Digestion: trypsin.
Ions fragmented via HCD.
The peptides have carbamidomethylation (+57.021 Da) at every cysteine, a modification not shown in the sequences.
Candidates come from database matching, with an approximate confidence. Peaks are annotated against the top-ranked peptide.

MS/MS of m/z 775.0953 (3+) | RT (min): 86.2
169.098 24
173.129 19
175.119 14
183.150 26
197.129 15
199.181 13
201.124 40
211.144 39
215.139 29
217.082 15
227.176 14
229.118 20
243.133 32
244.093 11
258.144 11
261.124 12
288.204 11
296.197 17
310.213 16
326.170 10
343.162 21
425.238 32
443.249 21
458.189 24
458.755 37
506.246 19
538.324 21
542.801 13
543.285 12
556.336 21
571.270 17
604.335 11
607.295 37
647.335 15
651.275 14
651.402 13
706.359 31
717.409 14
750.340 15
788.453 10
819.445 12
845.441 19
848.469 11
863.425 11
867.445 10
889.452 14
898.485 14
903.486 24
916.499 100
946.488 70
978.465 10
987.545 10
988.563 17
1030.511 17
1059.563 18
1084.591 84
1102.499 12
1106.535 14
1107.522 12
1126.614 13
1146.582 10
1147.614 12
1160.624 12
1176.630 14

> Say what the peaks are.
506.25  y4
607.30  y5 +T
706.36  y6 +V
819.45  y7 +L
916.50  y8 +P
458.76  y8^2+
987.55  y9 +A
1084.59  y10 +P
542.80  y10^2+
243.13  b2 +EL
443.25  b4 +IS
556.34  b5 +L
898.49  b8 +IND
1126.61  b10 +LD
258.14  y2-18
425.24  b4-18
538.32  b5-18
651.40  b6-18
215.14  a2
169.10  internal PA
173.13  internal IS-28
183.15  internal LP-28
199.18  internal LI-28
201.12  internal IS
211.14  internal LP
227.18  internal LI
229.12  internal DL
310.21  internal PLV
326.17  internal DLP
343.16  internal IND
458.19  internal NDLD

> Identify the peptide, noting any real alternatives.
ELISLINDLDLPAPLVTTEEK (0.99)